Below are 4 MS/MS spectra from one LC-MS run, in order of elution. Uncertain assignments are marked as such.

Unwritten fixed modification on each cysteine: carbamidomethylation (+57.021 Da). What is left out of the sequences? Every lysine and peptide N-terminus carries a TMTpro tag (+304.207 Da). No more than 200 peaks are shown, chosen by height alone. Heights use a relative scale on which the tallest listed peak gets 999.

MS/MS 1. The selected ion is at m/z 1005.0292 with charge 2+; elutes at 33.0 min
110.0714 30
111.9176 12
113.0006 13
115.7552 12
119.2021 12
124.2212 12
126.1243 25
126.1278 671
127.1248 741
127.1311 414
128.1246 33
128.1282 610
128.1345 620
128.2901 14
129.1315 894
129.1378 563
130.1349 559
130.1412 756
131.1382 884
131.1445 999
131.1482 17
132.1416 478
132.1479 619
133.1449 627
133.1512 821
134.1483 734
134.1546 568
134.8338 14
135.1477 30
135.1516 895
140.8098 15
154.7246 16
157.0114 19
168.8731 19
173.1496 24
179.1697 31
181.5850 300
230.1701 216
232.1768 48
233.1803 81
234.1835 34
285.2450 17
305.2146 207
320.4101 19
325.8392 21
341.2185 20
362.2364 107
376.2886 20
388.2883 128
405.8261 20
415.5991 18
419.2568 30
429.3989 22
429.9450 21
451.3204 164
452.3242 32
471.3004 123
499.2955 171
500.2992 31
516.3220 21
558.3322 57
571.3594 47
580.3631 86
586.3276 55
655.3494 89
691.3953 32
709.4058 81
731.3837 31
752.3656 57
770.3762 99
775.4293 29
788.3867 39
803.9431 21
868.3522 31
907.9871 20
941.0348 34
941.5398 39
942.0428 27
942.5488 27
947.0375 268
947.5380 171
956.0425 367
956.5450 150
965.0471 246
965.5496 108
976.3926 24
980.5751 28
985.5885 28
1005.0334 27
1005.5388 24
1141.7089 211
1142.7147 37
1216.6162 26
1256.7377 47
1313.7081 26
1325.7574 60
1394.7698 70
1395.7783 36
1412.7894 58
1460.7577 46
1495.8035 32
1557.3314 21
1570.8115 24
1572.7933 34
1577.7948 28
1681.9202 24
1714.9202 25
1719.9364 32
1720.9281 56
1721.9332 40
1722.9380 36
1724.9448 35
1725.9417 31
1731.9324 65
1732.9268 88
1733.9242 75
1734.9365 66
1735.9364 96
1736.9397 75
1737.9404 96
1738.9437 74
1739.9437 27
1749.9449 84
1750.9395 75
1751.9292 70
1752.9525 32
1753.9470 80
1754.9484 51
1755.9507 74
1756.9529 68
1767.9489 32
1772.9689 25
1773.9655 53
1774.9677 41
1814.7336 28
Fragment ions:
| m/z | ion |
|---|---|
| 451.3204 | y1 +K |
| 580.3631 | y2 +E |
| 709.4058 | y3 +E |
| 1141.7089 | y4 +K |
| 571.3594 | y4^2+ |
| 1256.7377 | y5 +D |
| 362.2364 | b1 +G |
| 499.2955 | b2 +H |
| 586.3276 | b3 +S |
| 868.3522 | b5 +S(+79.97)D |
| 691.3953 | y3-H2O |
| 1325.7574 | y6-H3PO4 |
| 1412.7894 | y7-H3PO4 |
| 775.4293 | y8-H3PO4^2+ |
| 655.3494 | b4-H3PO4 |
| 770.3762 | b5-H3PO4 |
| 1460.7577 | b8-H3PO4 |
| 471.3004 | a2 |
| 558.3322 | a3 |
| 956.0425 | parent-H3PO4^2+ |
| 1005.0334 | parent^2+ |
| 110.0714 | imm(H) |
| 305.2146 | tag ion |
| 126.1243 | reporter ion |
| 126.1278 | reporter ion |
| 127.1248 | reporter ion |
| 127.1311 | reporter ion |
| 128.1246 | reporter ion |
| 128.1282 | reporter ion |
| 128.1345 | reporter ion |
| 129.1315 | reporter ion |
| 129.1378 | reporter ion |
| 130.1349 | reporter ion |
| 130.1412 | reporter ion |
| 131.1382 | reporter ion |
| 131.1445 | reporter ion |
| 131.1482 | reporter ion |
| 132.1416 | reporter ion |
| 132.1479 | reporter ion |
| 133.1449 | reporter ion |
| 133.1512 | reporter ion |
| 134.1483 | reporter ion |
| 134.1546 | reporter ion |
| 135.1477 | reporter ion |
| 135.1516 | reporter ion |
| 452.3242 | y1 13C |
| 500.2992 | b2 13C |
| 956.5450 | parent-H3PO4^2+ 13C |
| 1005.5388 | parent^2+ 13C |
| 1142.7147 | y4 13C |
ID: GHSS(+79.97)DKEEK
Confidence in the match: 99%
Chemical formula: C64[13C]21H141N16[15N]6O30P

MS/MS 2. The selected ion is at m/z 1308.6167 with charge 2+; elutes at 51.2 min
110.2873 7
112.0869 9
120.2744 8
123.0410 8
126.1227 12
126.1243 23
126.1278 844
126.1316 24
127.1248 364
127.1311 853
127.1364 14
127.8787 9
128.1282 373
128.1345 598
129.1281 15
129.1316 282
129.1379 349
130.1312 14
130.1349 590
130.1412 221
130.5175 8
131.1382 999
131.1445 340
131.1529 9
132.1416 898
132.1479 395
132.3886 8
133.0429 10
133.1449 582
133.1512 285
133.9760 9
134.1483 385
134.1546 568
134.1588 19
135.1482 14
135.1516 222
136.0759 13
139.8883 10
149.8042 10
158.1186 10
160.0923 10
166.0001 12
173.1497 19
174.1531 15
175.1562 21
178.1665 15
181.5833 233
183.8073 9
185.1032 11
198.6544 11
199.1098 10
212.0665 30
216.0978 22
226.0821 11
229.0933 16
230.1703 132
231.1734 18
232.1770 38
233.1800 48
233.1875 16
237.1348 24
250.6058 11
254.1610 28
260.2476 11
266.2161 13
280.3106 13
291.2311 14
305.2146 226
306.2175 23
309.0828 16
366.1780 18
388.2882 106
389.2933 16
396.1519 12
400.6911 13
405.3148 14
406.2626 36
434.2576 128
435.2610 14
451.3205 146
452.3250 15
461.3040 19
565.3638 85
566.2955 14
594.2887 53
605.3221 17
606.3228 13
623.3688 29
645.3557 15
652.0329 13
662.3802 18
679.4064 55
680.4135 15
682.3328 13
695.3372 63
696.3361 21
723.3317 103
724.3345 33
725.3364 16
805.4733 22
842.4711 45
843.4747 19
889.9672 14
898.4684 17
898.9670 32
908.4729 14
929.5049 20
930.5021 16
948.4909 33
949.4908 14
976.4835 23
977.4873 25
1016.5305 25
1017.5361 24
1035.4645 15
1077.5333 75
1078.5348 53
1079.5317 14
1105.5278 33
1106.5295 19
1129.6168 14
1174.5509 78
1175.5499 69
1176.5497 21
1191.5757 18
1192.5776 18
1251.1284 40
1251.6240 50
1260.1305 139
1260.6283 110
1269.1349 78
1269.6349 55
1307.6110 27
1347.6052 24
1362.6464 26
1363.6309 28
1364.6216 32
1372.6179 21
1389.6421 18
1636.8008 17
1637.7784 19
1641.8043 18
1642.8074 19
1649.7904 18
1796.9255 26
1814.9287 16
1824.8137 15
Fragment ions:
| m/z | ion |
|---|---|
| 451.3205 | y1 +K |
| 565.3638 | y2 +N |
| 679.4064 | y3 +N |
| 842.4711 | y4 +Y |
| 929.5049 | y5 +S |
| 1016.5305 | y6 +S |
| 1129.6168 | y7 +L |
| 434.2576 | b1 +E |
| 594.2887 | b2 +C |
| 723.3317 | b3 +E |
| 976.4835 | b5 +PR |
| 1105.5278 | b6 +E |
| 662.3802 | y3-NH3 |
| 898.4684 | y13-H3PO4^2+ |
| 1174.5509 | b7-H2O |
| 1389.6421 | b9-H3PO4 |
| 406.2626 | a1 |
| 566.2955 | a2 |
| 695.3372 | a3 |
| 948.4909 | a5 |
| 1077.5333 | a6 |
| 112.0869 | imm(R-NH3) |
| 133.0429 | imm(C(cam)) |
| 136.0759 | imm(Y) |
| 305.2146 | tag ion |
| 126.1227 | reporter ion |
| 126.1243 | reporter ion |
| 126.1278 | reporter ion |
| 126.1316 | reporter ion |
| 127.1248 | reporter ion |
| 127.1311 | reporter ion |
| 127.1364 | reporter ion |
| 128.1282 | reporter ion |
| 128.1345 | reporter ion |
| 129.1281 | reporter ion |
| 129.1316 | reporter ion |
| 129.1379 | reporter ion |
| 130.1312 | reporter ion |
| 130.1349 | reporter ion |
| 130.1412 | reporter ion |
| 131.1382 | reporter ion |
| 131.1445 | reporter ion |
| 132.1416 | reporter ion |
| 132.1479 | reporter ion |
| 133.1449 | reporter ion |
| 133.1512 | reporter ion |
| 134.1483 | reporter ion |
| 134.1546 | reporter ion |
| 134.1588 | reporter ion |
| 135.1482 | reporter ion |
| 135.1516 | reporter ion |
| 306.2175 | tag ion 13C |
| 435.2610 | b1 13C |
| 452.3250 | y1 13C |
| 680.4135 | y3 13C |
| 696.3361 | a3 13C |
| 724.3345 | b3 13C |
| 725.3364 | b3 13C2 |
| 843.4747 | y4 13C |
| 898.9670 | y13-H3PO4^2+ 13C |
| 930.5021 | y5 13C |
| 949.4908 | a5 13C |
| 977.4873 | b5 13C |
| 1017.5361 | y6 13C |
| 1078.5348 | a6 13C |
| 1079.5317 | a6 13C2 |
| 1106.5295 | b6 13C |
| 1175.5499 | b7-H2O 13C |
| 1176.5497 | b7-H2O 13C2 |
ID: ECEPRESNT(+79.97)LSSYNNK
Confidence in the match: 65%
Runners-up: ECEPRES(+79.97)NTLSSYNNK, probability 30%
Positional isomers that this scan does not fully resolve.

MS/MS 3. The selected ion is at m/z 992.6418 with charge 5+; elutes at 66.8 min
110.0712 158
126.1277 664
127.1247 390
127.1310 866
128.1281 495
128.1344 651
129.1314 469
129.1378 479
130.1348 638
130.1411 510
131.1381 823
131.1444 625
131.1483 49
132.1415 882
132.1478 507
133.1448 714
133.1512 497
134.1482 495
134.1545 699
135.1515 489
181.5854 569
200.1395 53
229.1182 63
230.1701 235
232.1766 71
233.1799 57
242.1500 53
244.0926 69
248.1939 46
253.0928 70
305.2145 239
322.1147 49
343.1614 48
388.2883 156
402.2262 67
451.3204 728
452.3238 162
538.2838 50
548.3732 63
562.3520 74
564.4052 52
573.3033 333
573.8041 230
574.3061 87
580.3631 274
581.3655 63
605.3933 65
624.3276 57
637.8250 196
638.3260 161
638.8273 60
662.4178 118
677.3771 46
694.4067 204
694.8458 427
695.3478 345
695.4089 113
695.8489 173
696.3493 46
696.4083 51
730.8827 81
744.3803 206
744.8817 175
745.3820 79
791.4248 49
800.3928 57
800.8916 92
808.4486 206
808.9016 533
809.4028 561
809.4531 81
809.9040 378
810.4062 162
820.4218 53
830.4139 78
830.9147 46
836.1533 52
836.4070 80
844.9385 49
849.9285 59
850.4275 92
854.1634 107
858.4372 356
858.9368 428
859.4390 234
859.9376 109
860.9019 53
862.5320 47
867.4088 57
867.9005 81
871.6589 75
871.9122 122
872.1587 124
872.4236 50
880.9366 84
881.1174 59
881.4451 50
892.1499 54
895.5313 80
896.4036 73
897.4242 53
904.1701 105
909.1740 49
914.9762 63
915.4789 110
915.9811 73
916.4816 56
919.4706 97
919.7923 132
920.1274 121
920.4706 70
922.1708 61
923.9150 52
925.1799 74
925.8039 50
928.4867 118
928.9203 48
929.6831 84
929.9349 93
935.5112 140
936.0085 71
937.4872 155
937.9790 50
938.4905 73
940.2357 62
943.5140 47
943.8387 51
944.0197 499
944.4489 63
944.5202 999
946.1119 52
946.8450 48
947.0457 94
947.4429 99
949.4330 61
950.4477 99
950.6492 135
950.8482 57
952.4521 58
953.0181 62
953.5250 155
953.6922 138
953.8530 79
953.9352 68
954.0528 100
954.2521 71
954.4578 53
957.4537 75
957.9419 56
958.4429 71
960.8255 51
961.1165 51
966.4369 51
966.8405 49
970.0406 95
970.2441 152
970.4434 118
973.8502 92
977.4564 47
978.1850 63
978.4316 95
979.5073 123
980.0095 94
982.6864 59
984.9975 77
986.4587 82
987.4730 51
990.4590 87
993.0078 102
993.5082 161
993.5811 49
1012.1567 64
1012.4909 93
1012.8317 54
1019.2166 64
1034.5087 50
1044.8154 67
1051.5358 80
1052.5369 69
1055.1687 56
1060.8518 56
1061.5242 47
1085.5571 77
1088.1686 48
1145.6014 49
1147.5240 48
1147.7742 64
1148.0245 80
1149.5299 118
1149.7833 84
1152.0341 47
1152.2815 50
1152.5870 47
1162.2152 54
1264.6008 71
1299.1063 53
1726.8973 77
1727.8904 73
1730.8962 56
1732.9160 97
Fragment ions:
| m/z | ion |
|---|---|
| 451.3204 | y1 +K |
| 580.3631 | y2 +E |
| 694.4067 | y3 +N |
| 808.4486 | y4 +N |
| 937.4872 | y5 +E |
| 1051.5358 | y6 +N |
| 1152.5870 | y7 +T |
| 402.2262 | b4^2+ |
| 1145.6014 | b7 +IND |
| 573.3033 | b7^2+ |
| 637.8250 | b8^2+ +E |
| 694.8458 | b9^2+ +N |
| 744.3803 | b10^2+ +V |
| 808.9016 | b11^2+ +E |
| 858.4372 | b12^2+ +V |
| 914.9762 | b13^2+ +I |
| 562.3520 | y2-H2O |
| 677.3771 | y3-NH3 |
| 791.4248 | y4-NH3 |
| 1034.5087 | y6-NH3 |
| 1264.6008 | y8-NH3 |
| 800.3928 | b11-NH3^2+ |
| 849.9285 | b12-NH3^2+ |
| 343.1614 | internal-IND |
| 110.0712 | imm(H) |
| 305.2145 | tag ion |
| 126.1277 | reporter ion |
| 127.1247 | reporter ion |
| 127.1310 | reporter ion |
| 128.1281 | reporter ion |
| 128.1344 | reporter ion |
| 129.1314 | reporter ion |
| 129.1378 | reporter ion |
| 130.1348 | reporter ion |
| 130.1411 | reporter ion |
| 131.1381 | reporter ion |
| 131.1444 | reporter ion |
| 131.1483 | reporter ion |
| 132.1415 | reporter ion |
| 132.1478 | reporter ion |
| 133.1448 | reporter ion |
| 133.1512 | reporter ion |
| 134.1482 | reporter ion |
| 134.1545 | reporter ion |
| 135.1515 | reporter ion |
| 452.3238 | y1 13C |
| 573.8041 | b7^2+ 13C |
| 574.3061 | b7^2+ 13C2 |
| 581.3655 | y2 13C |
| 638.3260 | b8^2+ 13C |
| 638.8273 | b8^2+ 13C2 |
| 695.3478 | b9^2+ 13C |
| 695.4089 | y3 13C |
| 695.8489 | b9^2+ 13C2 |
| 696.3493 | b9^2+ 13C3 |
| 696.4083 | y3 13C2 |
| 744.8817 | b10^2+ 13C |
| 745.3820 | b10^2+ 13C2 |
| 800.8916 | b11-NH3^2+ 13C |
| 809.4028 | b11^2+ 13C |
| 809.4531 | y4 13C |
| 809.9040 | b11^2+ 13C2 |
| 810.4062 | b11^2+ 13C3 |
| 850.4275 | b12-NH3^2+ 13C |
| 858.9368 | b12^2+ 13C |
| 859.4390 | b12^2+ 13C2 |
| 859.9376 | b12^2+ 13C3 |
| 915.4789 | b13^2+ 13C |
| 915.9811 | b13^2+ 13C2 |
| 916.4816 | b13^2+ 13C3 |
| 938.4905 | y5 13C |
| 1052.5369 | y6 13C |
ID: NRNNINDENVEVIQVEETRS(+79.97)DYNES(+79.97)HDETNENNEK
Confidence in the match: 25%
Runners-up: NRNNINDENVEVIQVEET(+79.97)RS(+79.97)DYNESHDETNENNEK, probability 15%; NRNNINDENVEVIQVEETRS(+79.97)DY(+79.97)NESHDETNENNEK, probability 10%; NRNNINDENVEVIQVEETRSDY(+79.97)NES(+79.97)HDETNENNEK, probability 10%
Positional isomers that this scan does not fully resolve.

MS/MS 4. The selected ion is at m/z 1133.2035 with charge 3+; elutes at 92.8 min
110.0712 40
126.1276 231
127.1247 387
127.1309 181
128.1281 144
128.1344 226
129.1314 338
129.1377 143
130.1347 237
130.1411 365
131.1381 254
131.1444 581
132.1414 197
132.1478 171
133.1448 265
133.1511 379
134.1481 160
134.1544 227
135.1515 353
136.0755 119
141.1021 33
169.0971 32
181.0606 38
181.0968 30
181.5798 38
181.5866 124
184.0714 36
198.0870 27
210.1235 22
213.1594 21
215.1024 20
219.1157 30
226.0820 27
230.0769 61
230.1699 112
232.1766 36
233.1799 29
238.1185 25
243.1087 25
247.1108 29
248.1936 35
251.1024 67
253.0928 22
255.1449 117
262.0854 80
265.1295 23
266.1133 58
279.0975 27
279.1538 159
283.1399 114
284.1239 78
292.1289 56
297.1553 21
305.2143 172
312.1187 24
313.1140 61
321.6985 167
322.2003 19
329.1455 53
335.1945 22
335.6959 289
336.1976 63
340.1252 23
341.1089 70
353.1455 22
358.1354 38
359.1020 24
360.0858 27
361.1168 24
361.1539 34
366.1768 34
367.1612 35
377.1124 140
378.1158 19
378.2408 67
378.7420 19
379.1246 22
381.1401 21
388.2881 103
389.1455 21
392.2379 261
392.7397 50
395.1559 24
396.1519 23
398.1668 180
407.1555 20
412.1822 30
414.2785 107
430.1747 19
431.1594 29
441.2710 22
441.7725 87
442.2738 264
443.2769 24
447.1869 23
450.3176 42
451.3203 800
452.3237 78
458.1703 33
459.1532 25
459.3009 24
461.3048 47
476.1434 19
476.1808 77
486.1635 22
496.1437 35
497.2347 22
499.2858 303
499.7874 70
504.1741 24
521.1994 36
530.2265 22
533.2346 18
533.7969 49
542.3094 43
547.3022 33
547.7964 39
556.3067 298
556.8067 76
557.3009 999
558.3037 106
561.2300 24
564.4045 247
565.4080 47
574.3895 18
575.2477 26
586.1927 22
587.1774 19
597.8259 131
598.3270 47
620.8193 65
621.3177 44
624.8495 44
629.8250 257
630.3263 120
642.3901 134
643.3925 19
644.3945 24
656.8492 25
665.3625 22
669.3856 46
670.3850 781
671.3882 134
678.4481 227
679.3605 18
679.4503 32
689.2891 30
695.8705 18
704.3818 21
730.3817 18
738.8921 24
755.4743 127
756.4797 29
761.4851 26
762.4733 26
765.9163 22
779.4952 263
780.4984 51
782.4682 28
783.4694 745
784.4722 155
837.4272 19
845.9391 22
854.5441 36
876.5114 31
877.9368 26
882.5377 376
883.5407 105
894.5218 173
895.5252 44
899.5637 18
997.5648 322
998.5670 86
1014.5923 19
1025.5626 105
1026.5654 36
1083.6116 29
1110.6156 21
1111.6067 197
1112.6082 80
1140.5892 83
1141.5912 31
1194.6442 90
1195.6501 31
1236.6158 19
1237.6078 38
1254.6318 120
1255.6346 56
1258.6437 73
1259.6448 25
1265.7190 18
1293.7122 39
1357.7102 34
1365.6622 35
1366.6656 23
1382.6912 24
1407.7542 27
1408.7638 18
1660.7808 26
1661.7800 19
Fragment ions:
| m/z | ion |
|---|---|
| 451.3203 | y1 +K |
| 564.4045 | y2 +I |
| 678.4481 | y3 +N |
| 779.4952 | y4 +T |
| 894.5218 | y5 +D |
| 1025.5626 | y6 +M |
| 1140.5892 | y7 +D |
| 1254.6318 | y8 +N |
| 1382.6912 | y9 +Q |
| 1660.7808 | y11 +DY |
| 442.2738 | b1 +H |
| 557.3009 | b2 +D |
| 279.1538 | b2^2+ |
| 670.3850 | b3 +I |
| 335.6959 | b3^2+ |
| 783.4694 | b4 +I |
| 392.2379 | b4^2+ |
| 882.5377 | b5 +V |
| 441.7725 | b5^2+ |
| 997.5648 | b6 +D |
| 499.2858 | b6^2+ |
| 1111.6067 | b7 +N |
| 556.3067 | b7^2+ |
| 1258.6437 | b8 +M(+15.99) |
| 629.8250 | b8^2+ |
| 1357.7102 | b9 +V |
| 679.3605 | b9^2+ |
| 761.4851 | y4-H2O |
| 762.4733 | y4-NH3 |
| 876.5114 | y5-H2O |
| 1236.6158 | y8-H2O |
| 1237.6078 | y8-NH3 |
| 1365.6622 | y9-NH3 |
| 547.3022 | b7-H2O^2+ |
| 547.7964 | b7-NH3^2+ |
| 1194.6442 | b8-CH4SO |
| 620.8193 | b8-H2O^2+ |
| 1293.7122 | b9-CH4SO |
| 1407.7542 | b10-CH4SO |
| 877.9368 | b13-H3PO4^2+ |
| 414.2785 | a1 |
| 642.3901 | a3 |
| 755.4743 | a4 |
| 854.5441 | a5 |
| 1083.6116 | a7 |
| 213.1594 | internal-IV |
| 215.1024 | internal-VD |
| 219.1157 | internal-M(+15.99)V-CO |
| 230.0769 | internal-DN |
| 243.1087 | internal-QN |
| 247.1108 | internal-M(+15.99)V |
| 251.1024 | internal-DY-CO |
| 262.0854 | internal-NM(+15.99) |
| 279.0975 | internal-DY |
| 292.1289 | internal-YQ |
| 329.1455 | internal-VDN |
| 358.1354 | internal-QND |
| 361.1168 | internal-NDM |
| 361.1539 | internal-NM(+15.99)V |
| 377.1124 | internal-DNM(+15.99) |
| 407.1555 | internal-DYQ |
| 441.2710 | internal-DIIV |
| 476.1434 | internal-NDMD |
| 476.1808 | internal-VDNM(+15.99) |
| 496.1437 | internal-NS(+79.97)VD |
| 521.1994 | internal-DYQN |
| 110.0712 | imm(H) |
| 136.0755 | imm(Y) |
| 305.2143 | tag ion |
| 126.1276 | reporter ion |
| 127.1247 | reporter ion |
| 127.1309 | reporter ion |
| 128.1281 | reporter ion |
| 128.1344 | reporter ion |
| 129.1314 | reporter ion |
| 129.1377 | reporter ion |
| 130.1347 | reporter ion |
| 130.1411 | reporter ion |
| 131.1381 | reporter ion |
| 131.1444 | reporter ion |
| 132.1414 | reporter ion |
| 132.1478 | reporter ion |
| 133.1448 | reporter ion |
| 133.1511 | reporter ion |
| 134.1481 | reporter ion |
| 134.1544 | reporter ion |
| 135.1515 | reporter ion |
| 336.1976 | b3^2+ 13C |
| 378.1158 | internal-DNM(+15.99) 13C |
| 392.7397 | b4^2+ 13C |
| 443.2769 | b1 13C |
| 452.3237 | y1 13C |
| 499.7874 | b6^2+ 13C |
| 556.8067 | b7^2+ 13C |
| 558.3037 | b2 13C |
| 565.4080 | y2 13C |
| 621.3177 | b8-H2O^2+ 13C |
| 630.3263 | b8^2+ 13C |
| 643.3925 | a3 13C |
| 671.3882 | b3 13C |
| 679.4503 | y3 13C |
| 756.4797 | a4 13C |
| 780.4984 | y4 13C |
| 784.4722 | b4 13C |
| 883.5407 | b5 13C |
| 895.5252 | y5 13C |
| 998.5670 | b6 13C |
| 1026.5654 | y6 13C |
| 1112.6082 | b7 13C |
| 1141.5912 | y7 13C |
| 1195.6501 | b8-CH4SO 13C |
| 1255.6346 | y8 13C |
| 1259.6448 | b8 13C |
| 1366.6656 | y9-NH3 13C |
| 1408.7638 | b10-CH4SO 13C |
| 1661.7800 | y11 13C |
ID: HDIIVDNM(+15.99)VNS(+79.97)VDYQNDMDTNIK
Confidence in the match: 99%
Chemical formula: C128[13C]14H228N33[15N]4O52PS2

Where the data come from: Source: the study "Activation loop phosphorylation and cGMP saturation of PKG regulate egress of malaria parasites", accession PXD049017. The sample was sourced from Plasmodium falciparum 3D7. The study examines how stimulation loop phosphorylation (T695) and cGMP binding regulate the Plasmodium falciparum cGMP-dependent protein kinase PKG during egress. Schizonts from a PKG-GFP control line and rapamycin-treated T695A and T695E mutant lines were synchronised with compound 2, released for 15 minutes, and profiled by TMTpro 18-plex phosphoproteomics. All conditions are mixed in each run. Saponin-lysed schizonts, urea extraction, LysC/trypsin digestion, TMTpro 18-plex labelling, SMOAC (TiO2 and Fe-NTA) phosphopeptide enrichment, high-pH reversed-phase fractionation; nanoLC on 50 cm EASY-Spray column, Orbitrap DDA with HCD MS2 and SPS MS3. Experimental condition: strain: 3D7; material: schizonts; treatment: compound 2 for 2 h then washout for 15 min; extract: phosphopeptides (SMOAC TiO2 and Fe-NTA), high pH reversed-phase fraction; tmt mix: PKG-GFP control, pkg T695A and pkg T695E lines (rapamycin treated), 3 biological x 2 technical replicates; fraction: 4. Peptides were produced with trypsin as the protease. Acquisition: HCD on Orbitrap Eclipse.